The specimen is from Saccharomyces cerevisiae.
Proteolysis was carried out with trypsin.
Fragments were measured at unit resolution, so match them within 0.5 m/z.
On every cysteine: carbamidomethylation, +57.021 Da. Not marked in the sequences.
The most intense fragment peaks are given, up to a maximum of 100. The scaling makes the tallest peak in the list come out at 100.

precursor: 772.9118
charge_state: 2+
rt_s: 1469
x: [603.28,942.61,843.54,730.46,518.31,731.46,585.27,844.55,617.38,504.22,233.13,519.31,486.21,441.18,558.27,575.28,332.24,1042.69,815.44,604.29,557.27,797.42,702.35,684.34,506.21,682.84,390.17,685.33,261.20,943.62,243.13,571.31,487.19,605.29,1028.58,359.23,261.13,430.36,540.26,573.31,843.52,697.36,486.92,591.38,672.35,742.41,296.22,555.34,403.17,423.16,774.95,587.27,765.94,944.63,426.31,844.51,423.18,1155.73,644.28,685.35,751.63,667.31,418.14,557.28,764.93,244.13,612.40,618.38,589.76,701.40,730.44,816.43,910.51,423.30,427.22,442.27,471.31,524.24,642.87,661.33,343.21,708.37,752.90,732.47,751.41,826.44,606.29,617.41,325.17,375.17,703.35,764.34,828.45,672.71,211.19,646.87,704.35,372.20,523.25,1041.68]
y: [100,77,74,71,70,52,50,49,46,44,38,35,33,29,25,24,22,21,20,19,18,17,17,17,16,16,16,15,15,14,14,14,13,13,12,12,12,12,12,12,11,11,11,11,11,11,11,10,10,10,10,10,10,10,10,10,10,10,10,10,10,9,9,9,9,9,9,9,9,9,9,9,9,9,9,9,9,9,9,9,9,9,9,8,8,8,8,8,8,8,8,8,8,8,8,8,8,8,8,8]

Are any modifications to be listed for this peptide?
Nope.

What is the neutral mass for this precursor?
The calculation (m/z − 1.00728) × 2 returns 1543.809 Da.

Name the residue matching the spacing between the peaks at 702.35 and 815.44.
The interval measures 113.09 and matches leucine or isoleucine (L/I), residue mass 113.08.

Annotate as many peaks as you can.
y3 +ANK (332.24) | y4 +W (518.31) | y5 +V (617.38) | y6 +L (730.46) | y7 +L (843.54) | y8 +V (942.61) | y9 +V (1041.68) | y10 +N (1155.73) | b3 +EME (390.17) | b4 +N (504.22) | b5 +V (603.28) | b6 +V (702.35) | b7 +L (815.44) | b2-H2O (243.13) | b3-H2O (372.20) | b4-H2O (486.21) | b5-H2O (585.27) | b6-H2O (684.34) | b7-H2O (797.42) | b8-H2O (910.51) | a2 (233.13) | a5 (575.28) | b2 or y2 (261.13) | b5 13C (604.29) | b6 13C (703.35) | b7 13C (816.43) | y7 13C (844.51) | y8 13C (943.62)

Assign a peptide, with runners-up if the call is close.
- EMENVVLLVWANK	99%

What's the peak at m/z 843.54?
The signal at m/z 843.54 corresponds to y7, namely the last 7 residues (LLVWANK), charge 1+.

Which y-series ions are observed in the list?
y3, y4, y5, y6, y7, y8, y9 and y10.